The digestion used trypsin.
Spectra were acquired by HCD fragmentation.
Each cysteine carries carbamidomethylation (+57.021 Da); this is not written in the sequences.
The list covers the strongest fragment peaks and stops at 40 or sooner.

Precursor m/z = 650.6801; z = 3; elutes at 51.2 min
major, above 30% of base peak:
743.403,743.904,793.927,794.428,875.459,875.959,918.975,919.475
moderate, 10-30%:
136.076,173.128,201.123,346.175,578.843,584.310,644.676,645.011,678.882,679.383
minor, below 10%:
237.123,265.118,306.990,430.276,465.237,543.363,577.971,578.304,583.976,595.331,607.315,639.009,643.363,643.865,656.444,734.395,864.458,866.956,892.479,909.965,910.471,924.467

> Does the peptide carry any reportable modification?
The answer is no.

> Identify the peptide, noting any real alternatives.
1. LSYTEAEGERSALLAAIR 0.99

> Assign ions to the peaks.
430.276 y4+, 543.363 y5+ +L, 656.444 y6+ +L, 578.843 y11++, 643.363 y12++ +E, 678.882 y13++ +A, 743.403 y14++ +E, 793.927 y15++ +T, 875.459 y16++ +Y, 583.976 y16+++, 918.975 y17++ +S, 201.123 b2+ +LS, 465.237 b4+ +YT, 734.395 y14-H2O++, 909.965 y17-H2O++, 346.175 b3-H2O+, 173.128 a2+, 644.676 precursor-H2O+++, 645.011 precursor-NH3+++, 237.123 internal-YT-CO, 265.118 internal-YT, 136.076 imm Y, 643.865 y12++ isotope, 679.383 y13++ isotope, 743.904 y14++ isotope, 794.428 y15++ isotope, 875.959 y16++ isotope, 910.471 y17-H2O++ isotope, 919.475 y17++ isotope